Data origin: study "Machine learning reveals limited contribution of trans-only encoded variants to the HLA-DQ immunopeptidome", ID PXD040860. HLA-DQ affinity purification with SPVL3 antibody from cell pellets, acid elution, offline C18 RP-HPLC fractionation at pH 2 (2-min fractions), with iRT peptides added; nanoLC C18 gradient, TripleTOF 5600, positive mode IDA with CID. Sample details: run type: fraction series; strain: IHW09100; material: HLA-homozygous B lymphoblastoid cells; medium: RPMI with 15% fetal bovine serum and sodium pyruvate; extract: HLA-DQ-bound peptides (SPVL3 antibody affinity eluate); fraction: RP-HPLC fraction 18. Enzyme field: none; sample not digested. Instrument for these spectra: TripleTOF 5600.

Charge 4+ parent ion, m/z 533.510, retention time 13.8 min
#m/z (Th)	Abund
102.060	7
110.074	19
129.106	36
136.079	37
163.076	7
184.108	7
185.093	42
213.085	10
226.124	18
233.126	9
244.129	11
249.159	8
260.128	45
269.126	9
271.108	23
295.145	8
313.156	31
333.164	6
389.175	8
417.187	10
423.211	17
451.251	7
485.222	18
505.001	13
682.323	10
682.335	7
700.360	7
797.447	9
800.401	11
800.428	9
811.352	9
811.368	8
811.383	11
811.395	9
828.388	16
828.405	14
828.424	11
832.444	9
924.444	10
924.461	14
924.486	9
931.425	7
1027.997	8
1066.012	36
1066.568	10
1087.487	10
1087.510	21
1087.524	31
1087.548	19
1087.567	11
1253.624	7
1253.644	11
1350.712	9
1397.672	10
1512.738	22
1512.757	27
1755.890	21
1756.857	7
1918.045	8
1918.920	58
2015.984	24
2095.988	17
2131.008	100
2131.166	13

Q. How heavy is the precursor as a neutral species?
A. In daltons, 2130.011, from (m/z − 1.00728) × 4.

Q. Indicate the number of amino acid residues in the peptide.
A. 18 residues.

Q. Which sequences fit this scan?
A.
1. DPYDKPNTIYIERHEPSG (near certain, 99%)

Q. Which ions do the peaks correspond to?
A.
110.07	imm H
185.09	a2
213.09	b2
260.13	y3
423.21	int(ERH)
682.32	y6
811.37	y7
924.46	y8
931.43	b8
1066.01	precursor^2
1087.51	y9
1397.67	y12-18
1512.74	y13
1755.89	y15
1918.92	y16
2015.98	y17
2131.01	precursor

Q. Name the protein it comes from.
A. Sortilin-related receptor (SORL1, Q92673), residues 256 to 273.

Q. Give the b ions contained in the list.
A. b2 and b8.